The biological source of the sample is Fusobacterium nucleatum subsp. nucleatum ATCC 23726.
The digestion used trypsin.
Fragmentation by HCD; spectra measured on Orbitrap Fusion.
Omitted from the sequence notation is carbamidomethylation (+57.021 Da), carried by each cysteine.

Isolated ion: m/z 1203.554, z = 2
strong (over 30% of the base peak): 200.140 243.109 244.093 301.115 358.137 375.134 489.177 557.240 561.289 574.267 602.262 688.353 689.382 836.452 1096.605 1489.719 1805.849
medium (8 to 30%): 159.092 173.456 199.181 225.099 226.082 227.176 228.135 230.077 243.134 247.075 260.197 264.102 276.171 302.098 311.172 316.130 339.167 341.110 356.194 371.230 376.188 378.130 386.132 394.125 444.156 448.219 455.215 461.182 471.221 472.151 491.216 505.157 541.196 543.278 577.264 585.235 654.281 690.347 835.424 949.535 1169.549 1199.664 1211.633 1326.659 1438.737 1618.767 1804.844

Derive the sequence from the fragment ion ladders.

For precursor m/z 1203.554 and charge 2+: neutral mass 2405.093 Da.

y series from the C-terminal end, starting value H2O + H+ (19.018):
y2 260.197: +241.179 = a gap, perhaps K + L/I
y 561.289: +301.092 = a gap, perhaps D + W
y 689.382: +128.093 = K
y 836.452: +147.070 = F
y 949.535: +113.083 = L/I
y 1096.605: +147.070 = F
y 1211.633: +115.028 = D
y 1326.659: +115.026 = D
y 1489.719: +163.060 = Y
y 1618.767: +129.048 = E
y 1804.844: +186.077 = W
Last y ion to whole peptide (MH+): 601.26 = an unassigned stretch

Reading the b ions from the N-terminus, with a proton (1.007) as the start:
b2 247.075: +246.068 = a gap, perhaps D + M
b3 375.134: +128.059 = Q
b4 489.177: +114.043 = N
b5 602.262: +113.085 = L/I

Putting the steps together: (246.068 Da)QNLWEYDDFLFK(301.092 Da)(241.179 Da). This is not a full sequence. Each L may be isoleucine.

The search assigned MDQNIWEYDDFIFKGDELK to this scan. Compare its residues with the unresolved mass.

246.068 = MD (calculated 246.067)
301.092 = GDE (calculated 301.091)
241.179 = LK (calculated 241.179)
The whole peptide comes to 2405.089 Da, against 2405.093 measured.

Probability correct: 0.99
Peaks accounted for:
260.197	y2
561.289	y5
689.382	y6
836.452	y7
949.535	y8
1096.605	y9
1211.633	y10
1326.659	y11
1489.719	y12
1618.767	y13
1804.844	y14
247.075	b2
375.134	b3
489.177	b4
602.262	b5
371.230	y3-H2O
543.278	y5-H2O
472.151	b4-NH3
585.235	b5-NH3
461.182	a4
574.267	a5
200.140	NI-CO internal
228.135	NI internal
243.109	QN internal
243.134	EL internal
244.093	DQ internal
276.171	FK internal
302.098	GDE internal
316.130	WE internal
356.194	QNI internal
358.137	DQN internal
376.188	DFI internal
378.130	DDF internal
394.125	YDD internal
448.219	FKGD internal
471.221	DQNI internal
491.216	DDFI internal
541.196	YDDF internal
159.092	imm(W)
1805.849	y14 isotope